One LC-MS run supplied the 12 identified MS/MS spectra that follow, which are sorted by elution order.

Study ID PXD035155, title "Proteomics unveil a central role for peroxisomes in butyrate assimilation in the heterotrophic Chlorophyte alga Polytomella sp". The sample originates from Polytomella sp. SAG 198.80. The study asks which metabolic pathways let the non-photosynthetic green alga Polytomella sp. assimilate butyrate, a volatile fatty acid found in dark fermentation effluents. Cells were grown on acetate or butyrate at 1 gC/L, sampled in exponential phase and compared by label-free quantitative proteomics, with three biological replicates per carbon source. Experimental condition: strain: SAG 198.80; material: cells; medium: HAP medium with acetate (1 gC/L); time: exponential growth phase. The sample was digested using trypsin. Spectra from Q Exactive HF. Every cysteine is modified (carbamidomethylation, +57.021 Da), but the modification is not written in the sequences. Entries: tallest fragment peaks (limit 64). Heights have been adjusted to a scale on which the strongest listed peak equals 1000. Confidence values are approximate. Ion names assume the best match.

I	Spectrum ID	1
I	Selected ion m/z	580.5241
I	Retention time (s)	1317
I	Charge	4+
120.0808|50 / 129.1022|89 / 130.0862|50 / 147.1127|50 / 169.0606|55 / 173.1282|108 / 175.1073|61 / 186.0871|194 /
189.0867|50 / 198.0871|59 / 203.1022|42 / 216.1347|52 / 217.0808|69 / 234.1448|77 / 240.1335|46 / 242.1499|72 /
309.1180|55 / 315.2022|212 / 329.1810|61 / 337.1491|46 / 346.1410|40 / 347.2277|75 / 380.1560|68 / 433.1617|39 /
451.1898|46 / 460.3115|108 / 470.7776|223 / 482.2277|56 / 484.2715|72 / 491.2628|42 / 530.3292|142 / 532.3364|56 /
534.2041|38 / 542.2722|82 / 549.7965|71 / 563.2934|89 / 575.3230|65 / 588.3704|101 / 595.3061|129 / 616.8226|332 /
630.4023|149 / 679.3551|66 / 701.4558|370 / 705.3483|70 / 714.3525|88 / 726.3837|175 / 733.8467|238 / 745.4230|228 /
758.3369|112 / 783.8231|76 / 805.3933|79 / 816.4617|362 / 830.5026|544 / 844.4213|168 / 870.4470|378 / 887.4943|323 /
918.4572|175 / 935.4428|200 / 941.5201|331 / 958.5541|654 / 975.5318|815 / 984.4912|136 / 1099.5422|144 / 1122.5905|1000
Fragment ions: y1 at 147.1127; y5 at 542.2722; y7 at 758.3369; y9 at 984.4912; b2 at 217.0808; b4 at 433.1617; y1-H2O at 129.1022; y1-NH3 at 130.0862; y17-NH3++ at 935.4428; a2 at 189.0867
Best candidate: TDSEVTVDMDKNILTDHSNGK
Reliability: highly likely, 90%
Observed mass: 2318.067 Da

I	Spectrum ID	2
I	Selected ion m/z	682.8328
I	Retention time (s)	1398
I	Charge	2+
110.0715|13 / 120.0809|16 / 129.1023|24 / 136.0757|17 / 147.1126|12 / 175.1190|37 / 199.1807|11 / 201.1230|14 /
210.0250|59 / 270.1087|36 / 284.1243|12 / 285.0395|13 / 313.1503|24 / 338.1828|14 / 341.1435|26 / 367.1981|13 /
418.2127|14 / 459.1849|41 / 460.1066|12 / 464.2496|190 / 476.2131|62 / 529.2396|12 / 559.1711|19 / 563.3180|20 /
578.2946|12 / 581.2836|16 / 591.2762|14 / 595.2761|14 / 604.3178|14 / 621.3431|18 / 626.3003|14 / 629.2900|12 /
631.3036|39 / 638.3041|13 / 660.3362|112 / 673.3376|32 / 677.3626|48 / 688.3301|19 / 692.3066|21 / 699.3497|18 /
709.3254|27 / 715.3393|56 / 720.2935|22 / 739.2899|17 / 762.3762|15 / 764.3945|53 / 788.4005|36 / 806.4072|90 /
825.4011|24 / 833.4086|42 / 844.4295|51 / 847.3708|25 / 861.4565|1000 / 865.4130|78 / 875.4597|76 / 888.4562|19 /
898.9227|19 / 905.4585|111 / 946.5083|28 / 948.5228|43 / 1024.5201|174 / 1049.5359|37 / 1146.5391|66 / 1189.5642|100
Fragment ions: y1 at 175.1190; y6 at 677.3626; y7 at 764.3945; y8 at 861.4565; y9 at 1024.5201; b3 at 270.1087; b4 at 341.1435; y6-NH3 at 660.3362; y8-NH3 at 844.4295; a4 at 313.1503; int PDA at 284.1243; Imm-F at 120.0809; Imm-Y at 136.0757
Best candidate: GPDAYPSNGAFLR
Reliability: almost certain, 99%
Observed mass: 1363.651 Da

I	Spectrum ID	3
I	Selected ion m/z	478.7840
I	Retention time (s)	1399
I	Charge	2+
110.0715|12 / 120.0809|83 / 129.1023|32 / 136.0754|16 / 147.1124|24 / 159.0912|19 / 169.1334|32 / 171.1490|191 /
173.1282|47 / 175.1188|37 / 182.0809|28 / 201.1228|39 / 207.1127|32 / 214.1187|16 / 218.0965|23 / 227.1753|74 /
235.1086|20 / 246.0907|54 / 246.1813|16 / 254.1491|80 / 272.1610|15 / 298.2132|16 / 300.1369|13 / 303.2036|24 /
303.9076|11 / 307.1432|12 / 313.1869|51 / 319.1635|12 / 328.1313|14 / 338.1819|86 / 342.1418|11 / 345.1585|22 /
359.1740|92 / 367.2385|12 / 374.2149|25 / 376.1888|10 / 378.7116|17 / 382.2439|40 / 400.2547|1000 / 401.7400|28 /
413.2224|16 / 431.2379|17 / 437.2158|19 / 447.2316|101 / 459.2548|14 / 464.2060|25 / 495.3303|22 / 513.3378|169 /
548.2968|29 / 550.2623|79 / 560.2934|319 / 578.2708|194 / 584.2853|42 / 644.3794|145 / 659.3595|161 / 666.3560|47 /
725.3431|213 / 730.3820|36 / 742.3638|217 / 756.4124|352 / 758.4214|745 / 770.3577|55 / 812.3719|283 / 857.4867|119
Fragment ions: y1 at 147.1124; y2 at 246.1813; y3 at 303.2036; y4 at 400.2547; y5 at 513.3378; y6 at 644.3794; y7 at 758.4214; y8 at 857.4867; b3 at 313.1869; y1-H2O at 129.1023; y4-H2O at 382.2439; a2 at 171.1490; int VN at 214.1187; int NM-CO at 218.0965; int NM at 246.0907; int PGV at 254.1491; int VNM at 345.1585; int NML at 359.1740
Best candidate: VVNMLPGVK
Reliability: almost certain, 99%
Observed mass: 955.553 Da

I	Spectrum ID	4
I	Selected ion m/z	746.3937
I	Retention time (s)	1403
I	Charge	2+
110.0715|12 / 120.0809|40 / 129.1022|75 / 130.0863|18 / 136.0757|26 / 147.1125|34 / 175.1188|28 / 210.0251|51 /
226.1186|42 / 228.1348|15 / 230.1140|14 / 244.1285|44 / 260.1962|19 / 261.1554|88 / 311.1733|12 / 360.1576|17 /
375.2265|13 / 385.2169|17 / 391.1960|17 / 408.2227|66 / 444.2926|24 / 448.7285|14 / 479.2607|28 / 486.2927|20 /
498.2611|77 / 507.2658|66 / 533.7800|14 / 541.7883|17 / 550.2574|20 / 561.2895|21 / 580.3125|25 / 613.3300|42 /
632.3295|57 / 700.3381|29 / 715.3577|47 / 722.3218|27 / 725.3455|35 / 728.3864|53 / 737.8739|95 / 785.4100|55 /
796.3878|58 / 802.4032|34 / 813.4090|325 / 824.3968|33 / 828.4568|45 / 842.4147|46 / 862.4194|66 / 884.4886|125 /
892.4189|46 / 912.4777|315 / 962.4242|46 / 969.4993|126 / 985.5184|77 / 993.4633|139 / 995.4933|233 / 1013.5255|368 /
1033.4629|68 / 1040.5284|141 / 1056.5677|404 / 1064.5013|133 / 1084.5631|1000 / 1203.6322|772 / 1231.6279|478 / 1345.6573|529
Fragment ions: y1 at 147.1125; y2 at 261.1554; y3 at 408.2227; y4 at 479.2607; y5 at 580.3125; b3 at 385.2169; b5 at 613.3300; b7 at 813.4090; b8 at 912.4777; b9 at 1013.5255; b9++ at 507.2658; b10 at 1084.5631; b11 at 1231.6279; y1-H2O at 129.1022; y1-NH3 at 130.0863; y2-NH3 at 244.1285; y3-NH3 at 391.1960; b6-NH3 at 725.3455; b7-NH3 at 796.3878; b9-H2O++ at 498.2611; b10-H2O++ at 533.7800; a7 at 785.4100; a8 at 884.4886; a10 at 1056.5677; a11 at 1203.6322; p-NH3++ at 737.8739; Imm-F at 120.0809
Best candidate: LDRVEEAVTAFNK
Reliability: almost certain, 99%
Observed mass: 1490.773 Da

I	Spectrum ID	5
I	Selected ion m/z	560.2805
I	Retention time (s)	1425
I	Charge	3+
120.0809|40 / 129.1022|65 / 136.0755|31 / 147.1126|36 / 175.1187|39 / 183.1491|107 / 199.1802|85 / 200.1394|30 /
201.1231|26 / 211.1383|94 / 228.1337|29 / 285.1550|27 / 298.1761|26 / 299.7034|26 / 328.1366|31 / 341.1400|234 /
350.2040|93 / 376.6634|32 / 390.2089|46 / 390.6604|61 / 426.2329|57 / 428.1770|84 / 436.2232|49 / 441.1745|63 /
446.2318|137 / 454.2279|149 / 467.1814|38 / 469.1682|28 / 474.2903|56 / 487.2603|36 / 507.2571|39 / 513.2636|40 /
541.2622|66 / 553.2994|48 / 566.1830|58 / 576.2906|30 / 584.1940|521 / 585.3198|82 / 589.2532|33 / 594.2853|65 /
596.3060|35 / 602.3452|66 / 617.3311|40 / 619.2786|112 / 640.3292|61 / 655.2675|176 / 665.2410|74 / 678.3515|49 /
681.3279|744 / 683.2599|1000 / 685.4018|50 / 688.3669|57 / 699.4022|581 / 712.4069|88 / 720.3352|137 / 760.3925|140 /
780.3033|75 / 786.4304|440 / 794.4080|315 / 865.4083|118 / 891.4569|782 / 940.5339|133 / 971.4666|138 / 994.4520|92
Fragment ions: y1 at 147.1126; y4 at 474.2903; y5 at 602.3452; y6 at 699.4022; y6++ at 350.2040; y7 at 786.4304; b4 at 469.1682; b5 at 584.1940; b6 at 683.2599; b7 at 780.3033; b7++ at 390.6604; y1-H2O at 129.1022; y5-NH3 at 585.3198; b5-H2O at 566.1830; b6-H2O at 665.2410; a4 at 441.1745; a6 at 655.2675; int PIS at 298.1761; int ISPQ at 426.2329; int SPQD at 428.1770; int PQDI at 454.2279; int PQDIV at 553.2994
Best candidate: SEDHDVPISPQDIVK
Reliability: almost certain, 99%
Observed mass: 1677.820 Da
Probably co-isolated: LIPLSSASAMK, charge 2, m/z 559.32; its peaks: y4 at 436.2232; y5 at 507.2571; y6 at 594.2853; y8 at 794.4080; y9 at 891.4569

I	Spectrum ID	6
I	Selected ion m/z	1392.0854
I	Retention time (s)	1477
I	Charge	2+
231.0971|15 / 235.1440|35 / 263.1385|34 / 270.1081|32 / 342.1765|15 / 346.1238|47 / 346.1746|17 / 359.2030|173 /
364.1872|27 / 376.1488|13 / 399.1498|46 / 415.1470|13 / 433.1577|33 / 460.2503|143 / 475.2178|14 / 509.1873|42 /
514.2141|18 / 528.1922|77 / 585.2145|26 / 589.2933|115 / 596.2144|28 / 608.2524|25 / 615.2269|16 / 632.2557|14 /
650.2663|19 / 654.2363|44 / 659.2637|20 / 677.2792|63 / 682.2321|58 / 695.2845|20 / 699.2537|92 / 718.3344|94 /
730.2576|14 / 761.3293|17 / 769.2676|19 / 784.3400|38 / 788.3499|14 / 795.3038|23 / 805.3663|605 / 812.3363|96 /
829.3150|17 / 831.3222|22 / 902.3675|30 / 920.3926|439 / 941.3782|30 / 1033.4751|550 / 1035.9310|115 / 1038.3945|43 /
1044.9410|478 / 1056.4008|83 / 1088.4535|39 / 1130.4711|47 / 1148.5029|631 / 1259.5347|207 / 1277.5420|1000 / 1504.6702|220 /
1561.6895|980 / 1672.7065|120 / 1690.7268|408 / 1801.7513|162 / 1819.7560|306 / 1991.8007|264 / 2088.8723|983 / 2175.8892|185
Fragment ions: y3 at 359.2030; y4 at 460.2503; y5 at 589.2933; y6 at 718.3344; y7 at 805.3663; y8 at 920.3926; y9 at 1033.4751; y10 at 1148.5029; y11 at 1277.5420; y13 at 1504.6702; y14 at 1561.6895; y15 at 1690.7268; y16 at 1819.7560; y18 at 1991.8007; y19 at 2088.8723; y19++ at 1044.9410; y20 at 2175.8892; y20++ at 1088.4535; b2 at 263.1385; b3 at 364.1872; b5 at 608.2524; b6 at 695.2845; y3-NH3 at 342.1765; y11-H2O at 1259.5347; y15-H2O at 1672.7065; y16-H2O at 1801.7513; y19-H2O++ at 1035.9310; b3-H2O at 346.1746; b4-H2O at 475.2178; b6-H2O at 677.2792; a2 at 235.1440; int TE at 231.0971; int PGD at 270.1081; int TED at 346.1238; int PGDE at 399.1498; int TEDS at 433.1577; int YTED at 509.1873; int PGDEE at 528.1922; int PGDEEG at 585.2145
Best candidate: VYTEDSPGDEEGNIEDLDSEETPSR
Reliability: almost certain, 99%
Observed mass: 2782.156 Da

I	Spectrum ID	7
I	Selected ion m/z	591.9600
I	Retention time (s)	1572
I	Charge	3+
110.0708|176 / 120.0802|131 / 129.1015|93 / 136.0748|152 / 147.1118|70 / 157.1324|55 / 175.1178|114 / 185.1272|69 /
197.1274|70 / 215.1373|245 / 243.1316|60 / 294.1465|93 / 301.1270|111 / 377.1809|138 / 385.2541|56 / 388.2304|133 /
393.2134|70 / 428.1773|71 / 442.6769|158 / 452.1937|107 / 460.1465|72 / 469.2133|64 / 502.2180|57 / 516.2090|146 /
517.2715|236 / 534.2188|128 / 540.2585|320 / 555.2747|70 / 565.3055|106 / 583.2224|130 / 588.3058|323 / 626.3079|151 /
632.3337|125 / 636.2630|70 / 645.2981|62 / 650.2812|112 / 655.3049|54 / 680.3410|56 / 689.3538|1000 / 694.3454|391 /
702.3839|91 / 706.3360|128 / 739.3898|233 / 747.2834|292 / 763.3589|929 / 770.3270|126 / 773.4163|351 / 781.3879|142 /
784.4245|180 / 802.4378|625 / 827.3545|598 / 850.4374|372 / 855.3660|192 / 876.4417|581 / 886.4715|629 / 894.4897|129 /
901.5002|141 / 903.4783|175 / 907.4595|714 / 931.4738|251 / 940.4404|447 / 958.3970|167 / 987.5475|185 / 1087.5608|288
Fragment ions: y1 at 175.1178; y4 at 388.2304; y5 at 517.2715; y6 at 588.3058; y7 at 689.3538; y8 at 802.4378; y9 at 901.5002; b2 at 185.1272; y8-H2O at 784.4245; y8-NH3++ at 393.2134; b9-H2O at 855.3660; a2 at 157.1324; int PSDC at 460.1465
Best candidate: ALAGTPSDCVLTAEAAAR
Reliability: highly likely, 90%
Observed mass: 1772.858 Da

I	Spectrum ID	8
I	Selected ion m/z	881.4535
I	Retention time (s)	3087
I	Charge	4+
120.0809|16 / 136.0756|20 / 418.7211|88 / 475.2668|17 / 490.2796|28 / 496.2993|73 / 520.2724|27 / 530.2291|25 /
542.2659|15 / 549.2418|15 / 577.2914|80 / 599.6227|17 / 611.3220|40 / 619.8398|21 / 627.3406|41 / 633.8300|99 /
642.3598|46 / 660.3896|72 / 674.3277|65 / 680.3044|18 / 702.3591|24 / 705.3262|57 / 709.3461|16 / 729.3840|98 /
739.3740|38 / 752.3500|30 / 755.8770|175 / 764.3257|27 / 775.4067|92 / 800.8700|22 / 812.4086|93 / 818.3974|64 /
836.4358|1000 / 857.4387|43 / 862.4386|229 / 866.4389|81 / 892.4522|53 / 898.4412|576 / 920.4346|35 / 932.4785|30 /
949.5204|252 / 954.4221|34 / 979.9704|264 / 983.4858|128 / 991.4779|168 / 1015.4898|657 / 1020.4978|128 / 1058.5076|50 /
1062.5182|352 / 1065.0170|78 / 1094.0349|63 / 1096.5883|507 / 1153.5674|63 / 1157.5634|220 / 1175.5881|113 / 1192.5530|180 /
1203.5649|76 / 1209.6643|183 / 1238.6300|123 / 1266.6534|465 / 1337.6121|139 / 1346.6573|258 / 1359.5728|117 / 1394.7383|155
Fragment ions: y4 at 496.2993; y5 at 611.3220; y6 at 739.3740; y7 at 836.4358; y7++ at 418.7211; y8 at 949.5204; y8++ at 475.2668; y9 at 1096.5883; y10 at 1209.6643; y12 at 1394.7383; b5 at 627.3406; b7 at 892.4522; b8++ at 520.2724; b9 at 1153.5674; b9++ at 577.2914; b10 at 1266.6534; b10++ at 633.8300; b12++ at 755.8770; b13++ at 812.4086; b15++ at 898.4412; b16++ at 979.9704; b17++ at 1015.4898; b18++ at 1065.0170; b20++ at 1157.5634; y8-NH3 at 932.4785; int PM[Oxidation]LGD at 530.2291; int PQDAH at 549.2418; Imm-F at 120.0809; Imm-Y at 136.0756
Best candidate: VLREEQHFNLPM[Oxidation]LGDYAVGQLFLPQDAHLR
Reliability: almost certain, 99%
Observed mass: 3521.785 Da

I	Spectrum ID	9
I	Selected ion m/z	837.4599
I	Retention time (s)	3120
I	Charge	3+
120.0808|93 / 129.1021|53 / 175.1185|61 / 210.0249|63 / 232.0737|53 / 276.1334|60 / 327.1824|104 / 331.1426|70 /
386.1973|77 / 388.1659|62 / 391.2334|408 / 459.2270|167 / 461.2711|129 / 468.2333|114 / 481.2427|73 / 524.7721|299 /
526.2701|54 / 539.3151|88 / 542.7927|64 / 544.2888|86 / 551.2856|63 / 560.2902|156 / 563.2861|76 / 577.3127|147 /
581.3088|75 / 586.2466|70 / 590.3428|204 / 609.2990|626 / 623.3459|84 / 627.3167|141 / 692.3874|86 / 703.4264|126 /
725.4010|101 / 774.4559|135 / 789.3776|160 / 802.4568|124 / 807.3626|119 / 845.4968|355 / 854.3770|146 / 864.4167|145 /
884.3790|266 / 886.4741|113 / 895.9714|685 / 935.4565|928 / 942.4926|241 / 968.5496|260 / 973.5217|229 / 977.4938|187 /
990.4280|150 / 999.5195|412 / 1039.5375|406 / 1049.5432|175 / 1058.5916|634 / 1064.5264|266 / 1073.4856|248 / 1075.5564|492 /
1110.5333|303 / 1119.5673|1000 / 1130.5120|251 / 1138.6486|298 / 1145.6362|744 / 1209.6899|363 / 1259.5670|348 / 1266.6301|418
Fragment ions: y6 at 590.3428; y7 at 703.4264; y8 at 774.4559; y9 at 845.4968; y12 at 1058.5916; y13 at 1145.6362; b4 at 481.2427; b5 at 609.2990; b8 at 935.4565; b8++ at 468.2333; b9++ at 524.7721; b10 at 1119.5673; b10++ at 560.2902; b11 at 1266.6301; y1-H2O at 129.1021; b7-H2O at 789.3776; b8-H2O++ at 459.2270; b10-H2O++ at 551.2856; b18-NH3++ at 895.9714; Imm-F at 120.0808
Best candidate: HTELQPTQIAFVSGGVAALGSSLVK
Reliability: highly likely, 90%
Observed mass: 2509.358 Da

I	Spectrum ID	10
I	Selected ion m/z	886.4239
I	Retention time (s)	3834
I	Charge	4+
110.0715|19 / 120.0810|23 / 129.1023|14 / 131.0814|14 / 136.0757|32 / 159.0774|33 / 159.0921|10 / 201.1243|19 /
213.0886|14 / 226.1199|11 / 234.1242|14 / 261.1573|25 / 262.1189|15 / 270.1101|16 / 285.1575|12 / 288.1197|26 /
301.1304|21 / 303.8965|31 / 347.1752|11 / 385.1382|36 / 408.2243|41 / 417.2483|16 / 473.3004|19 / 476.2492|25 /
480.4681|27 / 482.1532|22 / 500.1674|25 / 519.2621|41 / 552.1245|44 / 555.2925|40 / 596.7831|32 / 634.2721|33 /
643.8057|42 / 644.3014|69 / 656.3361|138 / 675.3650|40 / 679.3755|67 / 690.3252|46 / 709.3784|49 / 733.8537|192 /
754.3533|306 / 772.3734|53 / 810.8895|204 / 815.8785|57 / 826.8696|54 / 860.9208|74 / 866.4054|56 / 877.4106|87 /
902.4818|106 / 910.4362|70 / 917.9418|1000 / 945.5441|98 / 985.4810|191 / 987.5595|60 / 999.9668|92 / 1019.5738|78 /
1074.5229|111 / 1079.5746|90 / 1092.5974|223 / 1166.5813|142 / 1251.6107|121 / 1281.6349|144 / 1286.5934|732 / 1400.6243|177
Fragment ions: y2 at 261.1573; y2++ at 131.0814; y3 at 408.2243; y4 at 555.2925; y5 at 656.3361; y7 at 902.4818; y9 at 1074.5229; y11 at 1286.5934; y11++ at 643.8057; y12 at 1400.6243; b2 at 159.0774; b3 at 288.1197; b16++ at 877.4106; y1-H2O at 129.1023; b3-H2O at 270.1101; int PDGD at 385.1382; Imm-H at 110.0715; Imm-F at 120.0810; Imm-Y at 136.0757
Best candidate: TGESADDYLVDHSIIHYLINPDGDFVTFFNK
Reliability: highly likely, 90%
Observed mass: 3541.666 Da

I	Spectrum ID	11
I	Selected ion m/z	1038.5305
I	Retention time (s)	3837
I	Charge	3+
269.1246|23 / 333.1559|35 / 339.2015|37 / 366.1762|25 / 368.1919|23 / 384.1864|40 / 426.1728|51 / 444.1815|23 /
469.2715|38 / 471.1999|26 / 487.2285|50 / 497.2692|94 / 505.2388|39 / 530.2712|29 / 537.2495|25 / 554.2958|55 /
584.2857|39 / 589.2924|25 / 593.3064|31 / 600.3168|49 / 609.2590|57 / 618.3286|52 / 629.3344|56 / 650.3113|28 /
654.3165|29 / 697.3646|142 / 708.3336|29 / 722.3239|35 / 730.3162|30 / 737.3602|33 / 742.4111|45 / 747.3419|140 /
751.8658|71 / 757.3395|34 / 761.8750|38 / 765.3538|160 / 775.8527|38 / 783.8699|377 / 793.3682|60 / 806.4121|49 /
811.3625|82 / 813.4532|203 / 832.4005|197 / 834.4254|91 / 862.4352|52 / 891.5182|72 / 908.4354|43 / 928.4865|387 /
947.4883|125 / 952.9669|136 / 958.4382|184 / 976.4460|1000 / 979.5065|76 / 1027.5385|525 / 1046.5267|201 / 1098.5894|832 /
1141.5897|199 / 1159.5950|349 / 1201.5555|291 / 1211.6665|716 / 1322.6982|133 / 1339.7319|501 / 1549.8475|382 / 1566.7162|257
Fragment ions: y8 at 609.2590; y9 at 708.3336; y13 at 976.4460; y16 at 1201.5555; b3 at 333.1559; b5 at 505.2388; b6 at 618.3286; b7 at 765.3538; b10 at 1046.5267; b11 at 1159.5950; y13-H2O at 958.4382; b5-H2O at 487.2285; b6-H2O at 600.3168; b7-H2O at 747.3419; b11-H2O at 1141.5897; a7 at 737.3602; int PGGG at 269.1246; int PGGGV at 368.1919; int PATN at 384.1864; int PATNI at 497.2692
Best candidate: NAFATLM[Oxidation]PLALPATNILSGPGAPGGGVGGGSGGAF
Reliability: highly likely, 90%
Observed mass: 3112.570 Da

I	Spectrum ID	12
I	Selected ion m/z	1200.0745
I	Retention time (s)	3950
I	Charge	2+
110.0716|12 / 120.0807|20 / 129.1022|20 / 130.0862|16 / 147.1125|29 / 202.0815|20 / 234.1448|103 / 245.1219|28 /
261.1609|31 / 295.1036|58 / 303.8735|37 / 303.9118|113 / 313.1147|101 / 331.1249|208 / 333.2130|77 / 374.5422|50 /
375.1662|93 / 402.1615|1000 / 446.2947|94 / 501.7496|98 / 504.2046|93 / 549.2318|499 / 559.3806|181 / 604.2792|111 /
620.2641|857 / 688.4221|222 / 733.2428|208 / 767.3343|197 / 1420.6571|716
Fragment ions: y1 at 147.1125; y2 at 234.1448; y3 at 333.2130; y4 at 446.2947; y5 at 559.3806; y6 at 688.4221; y12 at 1420.6571; b3 at 331.1249; b4 at 402.1615; b5 at 549.2318; b6 at 620.2641; b7 at 767.3343; y1-H2O at 129.1022; y1-NH3 at 130.0862; b3-H2O at 313.1147; int SN at 202.0815; int FL at 261.1609; Imm-F at 120.0807
Best candidate: [Acetyl]-SSNAFAFLVDDCENVELLVSK
Reliability: almost certain, 99%
Observed mass: 2398.134 Da